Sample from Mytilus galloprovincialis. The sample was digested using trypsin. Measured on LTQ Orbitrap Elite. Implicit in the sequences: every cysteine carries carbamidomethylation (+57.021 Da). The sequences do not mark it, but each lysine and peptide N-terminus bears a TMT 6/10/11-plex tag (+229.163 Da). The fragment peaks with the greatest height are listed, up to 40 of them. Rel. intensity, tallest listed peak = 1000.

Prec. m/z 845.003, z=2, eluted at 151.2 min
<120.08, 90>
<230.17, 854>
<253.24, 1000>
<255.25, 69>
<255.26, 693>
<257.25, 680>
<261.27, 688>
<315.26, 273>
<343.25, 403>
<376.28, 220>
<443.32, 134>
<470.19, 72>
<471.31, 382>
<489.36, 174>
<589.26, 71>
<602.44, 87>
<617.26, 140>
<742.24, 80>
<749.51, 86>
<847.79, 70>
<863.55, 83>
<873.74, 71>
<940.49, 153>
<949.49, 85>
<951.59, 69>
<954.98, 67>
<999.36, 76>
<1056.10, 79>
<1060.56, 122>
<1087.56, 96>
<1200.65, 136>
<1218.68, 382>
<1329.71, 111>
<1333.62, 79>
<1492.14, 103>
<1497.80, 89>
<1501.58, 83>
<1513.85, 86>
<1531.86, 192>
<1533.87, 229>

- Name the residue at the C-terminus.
  Lysine, symbol K.

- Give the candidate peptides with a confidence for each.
  LQPEENFILK 99%

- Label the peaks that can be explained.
  - 120.08: immonium F
- 230.17: whole tag
- 315.26: a(1)
- 343.25: b(1)
- 376.28: y(1)
- 443.32: a(2)
- 470.19: int PEEN
- 471.31: b(2)
- 489.36: y(2)
- 602.44: y(3)
- 617.26: int PEENF
- 749.51: y(4)
- 863.55: y(5)
- 940.49: b(6)
- 1087.56: b(7)
- 1200.65: b(8)
- 1218.68: y(8)

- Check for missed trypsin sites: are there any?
  None were missed.

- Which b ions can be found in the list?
  b1, b2, b6, b7 and b8.